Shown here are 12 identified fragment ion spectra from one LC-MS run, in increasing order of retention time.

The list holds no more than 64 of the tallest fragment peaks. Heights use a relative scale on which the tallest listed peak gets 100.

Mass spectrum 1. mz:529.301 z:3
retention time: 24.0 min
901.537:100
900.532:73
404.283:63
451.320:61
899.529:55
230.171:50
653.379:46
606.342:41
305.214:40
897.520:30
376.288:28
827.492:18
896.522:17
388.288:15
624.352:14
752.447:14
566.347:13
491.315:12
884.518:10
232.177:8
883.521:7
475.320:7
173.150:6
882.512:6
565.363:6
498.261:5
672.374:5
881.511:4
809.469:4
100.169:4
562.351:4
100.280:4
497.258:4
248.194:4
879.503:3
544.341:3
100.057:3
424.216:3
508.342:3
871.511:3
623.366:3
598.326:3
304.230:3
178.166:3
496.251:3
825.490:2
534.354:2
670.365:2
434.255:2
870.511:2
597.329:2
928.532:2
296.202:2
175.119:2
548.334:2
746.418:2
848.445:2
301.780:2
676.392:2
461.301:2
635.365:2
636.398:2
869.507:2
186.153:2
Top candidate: [+304.2071]-VASNGDTANK[+304.2071] picked at isotope +1, probability 99%
Modified residues: a TMTpro tag on the N-terminus and a TMTpro tag on K10 | Molecular formula: C54[13C]14H115N15[15N]4O23 | Bond coverage: 8 of 9 | Neutral mass: 1584.881 Da (M+1 peak)
Identified fragments:
y1 451.320
y2 565.363
y3 636.398
b1 404.283
b2 475.320
b3 562.351
b4 676.392
b6 848.445
y2-NH3 548.334
b3-H2O 544.341
a1 376.288
a3 534.354
cleaved tag 305.214

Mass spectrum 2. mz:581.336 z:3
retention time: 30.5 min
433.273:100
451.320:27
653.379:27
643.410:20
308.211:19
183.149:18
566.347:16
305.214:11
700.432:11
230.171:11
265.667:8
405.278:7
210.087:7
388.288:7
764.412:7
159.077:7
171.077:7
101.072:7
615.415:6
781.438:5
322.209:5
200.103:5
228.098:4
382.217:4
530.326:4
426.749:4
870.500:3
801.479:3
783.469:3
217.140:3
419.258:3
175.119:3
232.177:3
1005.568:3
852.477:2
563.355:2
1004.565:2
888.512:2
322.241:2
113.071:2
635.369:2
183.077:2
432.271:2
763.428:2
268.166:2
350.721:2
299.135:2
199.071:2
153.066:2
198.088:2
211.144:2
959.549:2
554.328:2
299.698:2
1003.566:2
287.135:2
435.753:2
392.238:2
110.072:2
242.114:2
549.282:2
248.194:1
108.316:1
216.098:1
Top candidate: [+304.2071]-QPIGTSAQSDK[+304.2071] picked at isotope +2, probability 99%
Modified residues: a TMTpro tag on the N-terminus and a TMTpro tag on K11 | Molecular formula: C62[13C]14H128N16[15N]4O25 | Bond coverage: 10 of 10 | Neutral mass: 1740.986 Da (M+2 peak)
Identified fragments:
y1 451.320
y2 566.347
y3 653.379
y4 781.438
y5 852.477
b1 433.273
b2 530.326
b3 643.410
b4 700.432
b5 801.479
b6 888.512
b7 959.549
y3-H2O 635.369
y4-H2O 763.428
y4-NH3 764.412
y4-H2O++ 382.217
b5-H2O 783.469
b6-H2O 870.500
a1 405.278
a3 615.415
int GT 159.077
int PI-CO 183.149
int QS-H2O 198.088
int AQ 200.103
int PI 211.144
int QS 216.098
int PIG 268.166
int SAQ 287.135
immonium Q 101.072
cleaved tag 305.214

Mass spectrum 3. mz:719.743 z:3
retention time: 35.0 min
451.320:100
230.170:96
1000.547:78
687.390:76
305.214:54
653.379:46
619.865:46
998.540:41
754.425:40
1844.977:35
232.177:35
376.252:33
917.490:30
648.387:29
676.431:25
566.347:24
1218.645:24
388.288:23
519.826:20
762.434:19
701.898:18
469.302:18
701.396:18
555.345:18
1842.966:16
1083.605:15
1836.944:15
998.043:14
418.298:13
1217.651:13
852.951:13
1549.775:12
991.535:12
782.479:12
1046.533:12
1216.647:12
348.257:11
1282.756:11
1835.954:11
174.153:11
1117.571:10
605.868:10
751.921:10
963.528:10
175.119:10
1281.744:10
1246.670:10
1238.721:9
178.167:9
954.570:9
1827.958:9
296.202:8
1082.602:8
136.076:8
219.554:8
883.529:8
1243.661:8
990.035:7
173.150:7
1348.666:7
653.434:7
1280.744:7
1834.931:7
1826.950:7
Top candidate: [+304.2071]-AK[+304.2071]ETAEYTSDK[+304.2071] picked at isotope +2, probability 99%
Modified residues: a TMTpro tag on the N-terminus, a TMTpro tag on K2 and a TMTpro tag on K11 | Molecular formula: C76[13C]21H158N16[15N]6O31 | Bond coverage: 9 of 10 | Neutral mass: 2156.207 Da (M+2 peak)
Identified fragments:
y1 451.320
y2 566.347
y3 653.379
y4 754.425
y5 917.490
y6 1046.533
y7 1117.571
b1 376.252
b3++ 469.302
b4++ 519.826
b5++ 555.345
b6 1238.721
b6++ 619.865
b7++ 701.396
b8++ 751.921
b10++ 852.951
a1 348.257
immonium Y 136.076
cleaved tag 305.214
b7++ isotope 701.898

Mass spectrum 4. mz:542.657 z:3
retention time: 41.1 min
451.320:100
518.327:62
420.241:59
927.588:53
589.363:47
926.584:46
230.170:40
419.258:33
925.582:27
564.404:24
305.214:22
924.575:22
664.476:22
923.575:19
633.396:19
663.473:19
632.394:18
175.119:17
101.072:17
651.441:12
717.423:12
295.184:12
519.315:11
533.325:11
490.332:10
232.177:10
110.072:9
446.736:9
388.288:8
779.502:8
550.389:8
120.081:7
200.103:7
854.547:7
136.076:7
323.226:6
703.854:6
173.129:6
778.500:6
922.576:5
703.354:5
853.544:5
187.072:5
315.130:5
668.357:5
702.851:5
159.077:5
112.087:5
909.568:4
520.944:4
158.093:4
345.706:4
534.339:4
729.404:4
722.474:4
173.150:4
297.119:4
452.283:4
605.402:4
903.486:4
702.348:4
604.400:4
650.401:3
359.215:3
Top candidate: [+304.2071]-NVAQADASIK[+304.2071] picked at isotope +1, probability 99%
Modified residues: a TMTpro tag on the N-terminus and a TMTpro tag on K10 | Molecular formula: C58[13C]14H123N15[15N]4O22 | Bond coverage: 8 of 9 | Neutral mass: 1624.949 Da (M+1 peak)
Identified fragments:
y1 451.320
y2 564.404
y3 651.441
y4 722.474
b1 419.258
b2 518.327
b3 589.363
b4 717.423
b6 903.486
a2 490.332
int QAD 315.130
immonium Q 101.072
cleaved tag 305.214

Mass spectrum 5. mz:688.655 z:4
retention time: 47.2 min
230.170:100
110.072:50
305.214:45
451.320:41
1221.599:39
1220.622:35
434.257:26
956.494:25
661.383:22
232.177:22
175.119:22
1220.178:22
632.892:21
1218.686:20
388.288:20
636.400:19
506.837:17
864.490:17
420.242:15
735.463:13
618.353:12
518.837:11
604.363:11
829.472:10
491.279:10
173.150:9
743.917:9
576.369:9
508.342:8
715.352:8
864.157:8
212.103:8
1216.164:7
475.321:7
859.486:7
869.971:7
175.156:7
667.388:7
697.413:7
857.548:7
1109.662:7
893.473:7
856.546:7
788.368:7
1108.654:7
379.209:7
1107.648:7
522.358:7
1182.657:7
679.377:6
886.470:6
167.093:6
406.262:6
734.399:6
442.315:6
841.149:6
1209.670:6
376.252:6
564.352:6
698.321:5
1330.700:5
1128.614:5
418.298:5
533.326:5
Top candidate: [+304.2071]-EGLK[+304.2071]LDETEDEK[+304.2071]K[+304.2071] picked at isotope +1, probability 99%
Modified residues: a TMTpro tag on the N-terminus, a TMTpro tag on K4, a TMTpro tag on K12 and a TMTpro tag on K13 | Molecular formula: C96[13C]28H208N20[15N]8O39 | Bond coverage: 10 of 12 | Neutral mass: 2750.591 Da (M+1 peak)
Identified fragments:
y1 451.320
y2++ 442.315
y3++ 506.837
y4++ 564.352
y7++ 743.917
b1 434.257
b2 491.279
b3 604.363
b4++ 518.837
b6++ 632.892
b7++ 697.413
b10++ 869.971
a1 406.262
a3 576.369
cleaved tag 305.214

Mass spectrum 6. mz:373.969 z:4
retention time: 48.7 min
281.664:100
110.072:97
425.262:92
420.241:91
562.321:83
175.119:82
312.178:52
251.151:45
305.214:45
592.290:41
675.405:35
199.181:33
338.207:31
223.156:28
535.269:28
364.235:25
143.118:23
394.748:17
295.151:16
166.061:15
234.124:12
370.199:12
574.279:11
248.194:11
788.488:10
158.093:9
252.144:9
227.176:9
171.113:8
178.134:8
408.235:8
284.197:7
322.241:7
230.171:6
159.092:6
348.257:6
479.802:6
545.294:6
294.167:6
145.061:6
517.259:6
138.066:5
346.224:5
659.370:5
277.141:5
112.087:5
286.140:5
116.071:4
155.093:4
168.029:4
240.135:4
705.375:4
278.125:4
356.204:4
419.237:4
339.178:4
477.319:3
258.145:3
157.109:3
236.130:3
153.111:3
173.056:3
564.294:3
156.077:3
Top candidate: [+304.2071]-DN[+0.9840]GLLLHIHR, probability 99%
Modified residues: a TMTpro tag on the N-terminus and deamidation on N2 | Molecular formula: C60[13C]7H110N18[15N]2O18 | Bond coverage: 9 of 9 | Neutral mass: 1491.847 Da
Identified fragments:
y1 175.119
y2 312.178
y3 425.262
y4 562.321
y4++ 281.664
y5 675.405
y5++ 338.207
y6 788.488
y6++ 394.748
y8++ 479.802
b1 420.241
b2 535.269
b3 592.290
b4 705.375
y1-H2O 157.109
y1-NH3 158.093
y2-H2O 294.167
y2-NH3 295.151
y3-NH3 408.235
y4-NH3 545.294
b2-H2O 517.259
b3-H2O 574.279
a3 564.294
int GL-CO 143.118
int N[+0.9840]G-CO 145.061
int GL 171.113
int N[+0.9840]G 173.056
int LL-CO 199.181
int LH-CO 223.156
int LL 227.176
int LH 251.151
int GLL 284.197
int N[+0.9840]GL 286.140
int LLH 364.235
int LLLH 477.319
immonium H 110.072
immonium R-NH3 112.087
cleaved tag 305.214

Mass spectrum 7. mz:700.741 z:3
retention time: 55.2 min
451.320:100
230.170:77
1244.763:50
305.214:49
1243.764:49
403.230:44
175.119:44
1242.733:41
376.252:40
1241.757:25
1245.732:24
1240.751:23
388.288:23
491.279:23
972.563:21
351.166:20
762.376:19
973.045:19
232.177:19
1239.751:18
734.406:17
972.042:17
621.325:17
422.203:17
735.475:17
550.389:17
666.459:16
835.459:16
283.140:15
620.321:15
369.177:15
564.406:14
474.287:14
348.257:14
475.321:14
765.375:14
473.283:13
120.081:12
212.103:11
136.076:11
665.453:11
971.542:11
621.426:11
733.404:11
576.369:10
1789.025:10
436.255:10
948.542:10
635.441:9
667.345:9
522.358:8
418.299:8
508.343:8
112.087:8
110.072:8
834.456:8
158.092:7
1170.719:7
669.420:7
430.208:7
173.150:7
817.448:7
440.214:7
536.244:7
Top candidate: [+304.2071]-AVTVETK[+304.2071]PFDVER picked at isotope +1, probability 99%
Modified residues: a TMTpro tag on the N-terminus and a TMTpro tag on K7 | Molecular formula: C82[13C]14H157N19[15N]4O28 | Bond coverage: 6 of 12 | Neutral mass: 2099.201 Da (M+1 peak)
Identified fragments:
y1 175.119
y3 403.230
y6 762.376
b1 376.252
b2 475.321
b3 576.369
b7++ 669.420
y1-NH3 158.092
a1 348.257
immonium R-NH3 112.087
immonium F 120.081
cleaved tag 305.214

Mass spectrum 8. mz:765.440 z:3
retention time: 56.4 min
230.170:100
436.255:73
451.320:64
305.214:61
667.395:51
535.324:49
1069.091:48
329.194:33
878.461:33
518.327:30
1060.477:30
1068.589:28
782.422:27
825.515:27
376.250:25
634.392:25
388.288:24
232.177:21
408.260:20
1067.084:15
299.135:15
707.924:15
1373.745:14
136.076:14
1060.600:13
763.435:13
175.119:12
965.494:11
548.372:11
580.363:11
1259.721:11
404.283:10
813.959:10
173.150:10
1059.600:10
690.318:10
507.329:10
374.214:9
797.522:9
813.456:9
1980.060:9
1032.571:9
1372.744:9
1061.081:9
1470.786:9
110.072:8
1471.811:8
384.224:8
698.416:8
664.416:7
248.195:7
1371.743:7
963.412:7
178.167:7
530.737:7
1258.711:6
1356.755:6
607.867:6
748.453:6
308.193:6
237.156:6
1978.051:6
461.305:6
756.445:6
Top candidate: [+304.2071]-MVVEDSLK[+304.2071]DSEK[+304.2071] picked at isotope +2, probability 99%
Modified residues: a TMTpro tag on the N-terminus, a TMTpro tag on K8 and a TMTpro tag on K12 | Molecular formula: C81[13C]21H173N17[15N]6O32S | Bond coverage: 11 of 11 | Neutral mass: 2293.298 Da (M+2 peak)
Identified fragments:
y1 451.320
y2 580.363
y3 667.395
y4 782.422
y5++ 607.867
y7++ 707.924
b1 436.255
b2 535.324
b3 634.392
b4 763.435
b5 878.461
b6 965.494
b9++ 813.456
a1 408.260
a2 507.329
int DSLK[+304.2071] 748.453
cleaved tag 305.214
b9++ isotope 813.959

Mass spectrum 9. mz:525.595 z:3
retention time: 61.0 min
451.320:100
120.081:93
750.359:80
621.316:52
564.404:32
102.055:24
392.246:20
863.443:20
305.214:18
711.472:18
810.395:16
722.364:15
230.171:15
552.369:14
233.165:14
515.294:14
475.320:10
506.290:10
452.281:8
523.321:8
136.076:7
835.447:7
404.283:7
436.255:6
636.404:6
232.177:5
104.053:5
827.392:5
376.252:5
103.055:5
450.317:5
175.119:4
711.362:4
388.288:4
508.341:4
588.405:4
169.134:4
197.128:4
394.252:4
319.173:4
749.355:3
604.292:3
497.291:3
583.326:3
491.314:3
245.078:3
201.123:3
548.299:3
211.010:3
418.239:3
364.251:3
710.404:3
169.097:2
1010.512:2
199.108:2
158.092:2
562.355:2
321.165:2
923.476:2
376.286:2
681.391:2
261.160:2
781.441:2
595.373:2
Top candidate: [+304.2071]-MFEDTMPVSGR picked at isotope +1, probability 85%
Modified residues: a TMTpro tag on the N-terminus | Molecular formula: C61[13C]7H109N15[15N]2O21S2 | Bond coverage: 7 of 10 | Neutral mass: 1573.763 Da (M+1 peak)
Identified fragments:
y1 175.119
y3 319.173
y4 418.239
y5 515.294
b1 436.255
b2 583.326
b4 827.392
y1-NH3 158.092
immonium E 102.055
immonium M 104.053
immonium F 120.081
cleaved tag 305.214

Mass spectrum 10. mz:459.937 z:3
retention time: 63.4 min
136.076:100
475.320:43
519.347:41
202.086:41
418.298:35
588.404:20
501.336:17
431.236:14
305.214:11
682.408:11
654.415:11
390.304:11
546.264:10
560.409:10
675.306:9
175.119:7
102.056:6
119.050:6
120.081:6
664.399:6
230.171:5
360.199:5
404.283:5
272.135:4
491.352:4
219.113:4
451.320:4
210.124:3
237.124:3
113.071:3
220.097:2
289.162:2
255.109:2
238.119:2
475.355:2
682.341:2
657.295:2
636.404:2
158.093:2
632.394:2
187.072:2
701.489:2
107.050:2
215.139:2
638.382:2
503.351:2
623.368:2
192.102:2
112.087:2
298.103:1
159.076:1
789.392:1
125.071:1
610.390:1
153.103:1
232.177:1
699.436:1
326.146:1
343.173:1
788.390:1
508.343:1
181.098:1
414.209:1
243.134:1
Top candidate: [+304.2071]-LGIIEDAANR picked at isotope +2, probability 99%
Modified residues: a TMTpro tag on the N-terminus | Molecular formula: C53[13C]7H103N15[15N]2O19 | Bond coverage: 9 of 9 | Neutral mass: 1376.789 Da (M+2 peak)
Identified fragments:
y1 175.119
y2 289.162
y3 360.199
y4 431.236
y5 546.264
y6 675.306
y7 788.390
b1 418.298
b2 475.320
b3 588.404
b4 701.489
y1-NH3 158.093
y2-NH3 272.135
y3-NH3 343.173
y4-NH3 414.209
y6-H2O 657.295
a1 390.304
a3 560.409
immonium E 102.056
immonium R-NH3 112.087
cleaved tag 305.214
y7 isotope 789.392

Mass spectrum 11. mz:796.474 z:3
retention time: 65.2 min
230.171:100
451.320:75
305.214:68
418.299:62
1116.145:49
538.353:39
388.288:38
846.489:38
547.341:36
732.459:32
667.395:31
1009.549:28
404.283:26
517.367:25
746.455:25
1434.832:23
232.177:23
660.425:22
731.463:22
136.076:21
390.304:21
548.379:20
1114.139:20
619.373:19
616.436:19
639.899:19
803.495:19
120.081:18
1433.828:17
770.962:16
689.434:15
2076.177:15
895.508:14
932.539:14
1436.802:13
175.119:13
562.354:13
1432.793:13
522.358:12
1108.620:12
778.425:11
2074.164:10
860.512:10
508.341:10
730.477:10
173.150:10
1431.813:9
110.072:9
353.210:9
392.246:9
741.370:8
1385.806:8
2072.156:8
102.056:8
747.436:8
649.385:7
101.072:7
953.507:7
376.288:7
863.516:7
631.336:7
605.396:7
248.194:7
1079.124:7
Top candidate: [+304.2071]-LELADK[+304.2071]VNVEESK[+304.2071] picked at isotope +1, probability 99%
Modified residues: a TMTpro tag on the N-terminus, a TMTpro tag on K6 and a TMTpro tag on K13 | Molecular formula: C87[13C]21H183N19[15N]6O33 | Bond coverage: 11 of 12 | Neutral mass: 2386.400 Da (M+1 peak)
Identified fragments:
y1 451.320
y2 538.353
y3 667.395
y5 895.508
y6 1009.549
y7 1108.620
y8++ 770.962
b1 418.299
b2 547.341
b3 660.425
b4 731.463
b5 846.489
b6++ 639.899
b7++ 689.434
b8++ 746.455
b10++ 860.512
y3-H2O 649.385
y4-H2O 778.425
a1 390.304
int ADK[+304.2071] 619.373
int LADK[+304.2071] 732.459
immonium E 102.056
cleaved tag 305.214

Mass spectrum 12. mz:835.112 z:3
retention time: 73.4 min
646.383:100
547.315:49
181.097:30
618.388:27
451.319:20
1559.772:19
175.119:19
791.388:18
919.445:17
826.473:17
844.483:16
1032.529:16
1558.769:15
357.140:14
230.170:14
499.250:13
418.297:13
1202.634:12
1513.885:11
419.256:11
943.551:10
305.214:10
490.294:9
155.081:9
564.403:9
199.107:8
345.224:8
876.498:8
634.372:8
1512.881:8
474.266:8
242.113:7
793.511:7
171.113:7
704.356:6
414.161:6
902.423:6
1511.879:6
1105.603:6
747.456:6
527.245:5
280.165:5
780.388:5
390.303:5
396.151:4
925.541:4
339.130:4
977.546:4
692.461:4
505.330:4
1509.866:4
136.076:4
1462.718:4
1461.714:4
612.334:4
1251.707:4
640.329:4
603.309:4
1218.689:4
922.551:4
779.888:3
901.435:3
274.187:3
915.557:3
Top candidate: [+304.2071]-NAGVPTVPGSDGLLQSTEEAVR picked at isotope +2, probability 99%
Modified residues: a TMTpro tag on the N-terminus | Molecular formula: C100[13C]7H178N28[15N]2O38 | Bond coverage: 17 of 21 | Neutral mass: 2502.314 Da (M+2 peak)
Identified fragments:
y1 175.119
y2 274.187
y3 345.224
y4 474.266
y5 603.309
y6 704.356
y7 791.388
y8 919.445
y9 1032.529
y11 1202.634
y14 1461.714
y15 1558.769
y15++ 779.888
b1 419.256
b2 490.294
b3 547.315
b4 646.383
b6 844.483
b7 943.551
y8-H2O 901.435
y8-NH3 902.423
b6-H2O 826.473
b7-H2O 925.541
a4 618.388
a7 915.557
int PG 155.081
int GL 171.113
int PT-H2O 181.097
int PT 199.107
int PGS 242.113
int PGSD 357.140
int PGSDG 414.161
int PGSDGL 527.245
cleaved tag 305.214
y15++ isotope 780.388
y14 isotope 1462.718
y15 isotope 1559.772

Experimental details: The sample was taken from Arabidopsis thaliana. Sample details: material: seedlings; medium: MS solid medium. Digestion of the proteins employed trypsin. These are HCD spectra acquired on Q Exactive HF.